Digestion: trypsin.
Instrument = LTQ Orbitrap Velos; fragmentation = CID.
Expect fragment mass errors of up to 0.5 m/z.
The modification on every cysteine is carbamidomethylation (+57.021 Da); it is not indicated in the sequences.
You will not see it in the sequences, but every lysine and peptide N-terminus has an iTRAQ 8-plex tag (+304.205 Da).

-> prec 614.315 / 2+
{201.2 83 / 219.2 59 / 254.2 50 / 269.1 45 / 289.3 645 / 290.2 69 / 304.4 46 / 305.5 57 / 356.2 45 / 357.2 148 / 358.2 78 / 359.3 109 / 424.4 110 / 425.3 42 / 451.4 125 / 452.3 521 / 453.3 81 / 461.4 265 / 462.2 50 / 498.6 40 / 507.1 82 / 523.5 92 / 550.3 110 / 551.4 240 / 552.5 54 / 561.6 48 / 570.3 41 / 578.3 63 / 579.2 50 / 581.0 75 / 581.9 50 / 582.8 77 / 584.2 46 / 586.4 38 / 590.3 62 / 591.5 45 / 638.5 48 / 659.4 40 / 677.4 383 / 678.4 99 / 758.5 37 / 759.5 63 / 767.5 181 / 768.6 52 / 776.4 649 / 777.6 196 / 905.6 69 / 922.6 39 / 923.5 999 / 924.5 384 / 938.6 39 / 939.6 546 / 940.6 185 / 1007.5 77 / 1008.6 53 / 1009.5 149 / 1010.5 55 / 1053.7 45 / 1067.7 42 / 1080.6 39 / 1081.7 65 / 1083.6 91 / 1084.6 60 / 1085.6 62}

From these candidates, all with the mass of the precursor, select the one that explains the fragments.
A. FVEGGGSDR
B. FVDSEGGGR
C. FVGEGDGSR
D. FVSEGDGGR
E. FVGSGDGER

Option: D; peptide: FVSEGDGGR. The matched b and y ions number 7 for A, 7 for B, 5 for C, 11 for D and 7 for E.

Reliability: almost certain
Peaks accounted for:
289.3	y3
424.4	a1
452.3	b1
453.3	b1 isotope
461.4	y5
462.2	y5 isotope
523.5	a2
551.4	b2
552.5	b2 isotope
590.3	y6
638.5	b3
659.4	y7-H2O
677.4	y7
678.4	y7 isotope
759.5	y8-NH3
767.5	b4
768.6	b4 isotope
776.4	y8
777.6	y8 isotope
939.6	b6
940.6	b6 isotope
1053.7	b8